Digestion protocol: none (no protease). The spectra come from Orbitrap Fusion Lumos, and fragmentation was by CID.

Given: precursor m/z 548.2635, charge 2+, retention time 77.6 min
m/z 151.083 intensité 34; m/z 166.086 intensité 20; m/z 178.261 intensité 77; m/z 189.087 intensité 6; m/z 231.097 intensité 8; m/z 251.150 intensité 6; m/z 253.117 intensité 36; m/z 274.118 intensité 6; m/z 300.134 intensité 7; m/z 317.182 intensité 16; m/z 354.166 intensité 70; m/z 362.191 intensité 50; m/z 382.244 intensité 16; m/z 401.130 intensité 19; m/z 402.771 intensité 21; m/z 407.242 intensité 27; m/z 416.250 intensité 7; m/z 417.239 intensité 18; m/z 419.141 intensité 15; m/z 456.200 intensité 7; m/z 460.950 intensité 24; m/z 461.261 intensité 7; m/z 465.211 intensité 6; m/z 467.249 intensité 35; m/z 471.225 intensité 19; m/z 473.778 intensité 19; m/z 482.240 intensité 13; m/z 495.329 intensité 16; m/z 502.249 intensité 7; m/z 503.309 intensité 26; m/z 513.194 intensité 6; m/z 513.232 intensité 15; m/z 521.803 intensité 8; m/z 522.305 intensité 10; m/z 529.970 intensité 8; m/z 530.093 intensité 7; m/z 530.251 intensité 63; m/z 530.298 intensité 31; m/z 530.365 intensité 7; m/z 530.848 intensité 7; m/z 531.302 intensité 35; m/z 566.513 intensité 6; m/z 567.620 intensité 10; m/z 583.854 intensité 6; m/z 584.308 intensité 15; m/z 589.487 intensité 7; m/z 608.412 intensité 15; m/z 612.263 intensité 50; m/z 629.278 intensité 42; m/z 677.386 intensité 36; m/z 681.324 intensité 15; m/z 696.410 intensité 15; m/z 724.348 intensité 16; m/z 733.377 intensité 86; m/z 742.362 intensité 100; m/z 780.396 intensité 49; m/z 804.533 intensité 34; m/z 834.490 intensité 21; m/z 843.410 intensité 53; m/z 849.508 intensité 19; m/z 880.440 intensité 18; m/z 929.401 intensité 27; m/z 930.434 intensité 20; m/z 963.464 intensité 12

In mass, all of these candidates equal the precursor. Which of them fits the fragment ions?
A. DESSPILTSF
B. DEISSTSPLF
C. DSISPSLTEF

Choose A, DESSPILTSF.

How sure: 0.99
Fragment ions: y1 at 166.086, y2 at 253.117, y3 at 354.166, y4 at 467.249, y6 at 677.386, b4 at 419.141, b6 at 629.278, b7 at 742.362, b8 at 843.410, b9 at 930.434, b4-H2O at 401.130, b7-H2O at 724.348